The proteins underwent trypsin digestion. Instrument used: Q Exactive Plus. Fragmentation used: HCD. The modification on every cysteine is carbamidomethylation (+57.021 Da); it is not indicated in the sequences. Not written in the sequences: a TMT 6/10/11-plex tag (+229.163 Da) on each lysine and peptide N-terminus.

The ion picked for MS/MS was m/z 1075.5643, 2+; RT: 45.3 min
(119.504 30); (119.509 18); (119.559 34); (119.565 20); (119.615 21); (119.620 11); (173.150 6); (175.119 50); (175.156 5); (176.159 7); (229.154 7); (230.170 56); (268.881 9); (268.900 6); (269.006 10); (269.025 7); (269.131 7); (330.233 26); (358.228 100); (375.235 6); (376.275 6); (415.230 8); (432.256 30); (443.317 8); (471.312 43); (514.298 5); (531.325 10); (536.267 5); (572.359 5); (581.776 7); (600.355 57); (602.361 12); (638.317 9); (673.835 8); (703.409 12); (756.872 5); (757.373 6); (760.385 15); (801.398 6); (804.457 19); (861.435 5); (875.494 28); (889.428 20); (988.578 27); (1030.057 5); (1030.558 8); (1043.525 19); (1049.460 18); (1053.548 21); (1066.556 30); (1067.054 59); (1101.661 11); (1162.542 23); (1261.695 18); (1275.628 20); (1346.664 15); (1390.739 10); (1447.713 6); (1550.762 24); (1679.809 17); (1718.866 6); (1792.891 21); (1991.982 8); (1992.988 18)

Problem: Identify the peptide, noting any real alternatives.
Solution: QLECECILATTAVGSLR - 99%

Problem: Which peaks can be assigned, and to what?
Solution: [(175.12, "y1+"), (230.17, "tag ion"), (330.23, "a1+"), (358.23, "b1+"), (375.24, "y3+"), (415.23, "y4-NH3+"), (432.26, "y4+"), (443.32, "a2+"), (471.31, "b2+"), (514.30, "y5-NH3+"), (531.33, "y5+"), (572.36, "a3+"), (600.36, "b3+"), (602.36, "y6+"), (703.41, "y7+"), (760.39, "b4+"), (804.46, "y8+"), (861.44, "a5+"), (875.49, "y9+"), (889.43, "b5+"), (988.58, "y10+"), (1049.46, "b6+"), (1066.56, "parent-H2O++"), (1067.05, "parent-NH3++"), (1101.66, "y11+"), (1162.54, "b7+"), (1261.70, "y12+"), (1275.63, "b8+"), (1346.66, "b9+"), (1390.74, "y13+"), (1447.71, "b10+"), (1550.76, "y14+"), (1679.81, "y15+"), (1718.87, "b13+"), (1792.89, "y16+")]

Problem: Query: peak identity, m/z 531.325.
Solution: The peak at m/z 531.325 belongs to y5+, i.e. the last 5 residues (VGSLR), charge 1+.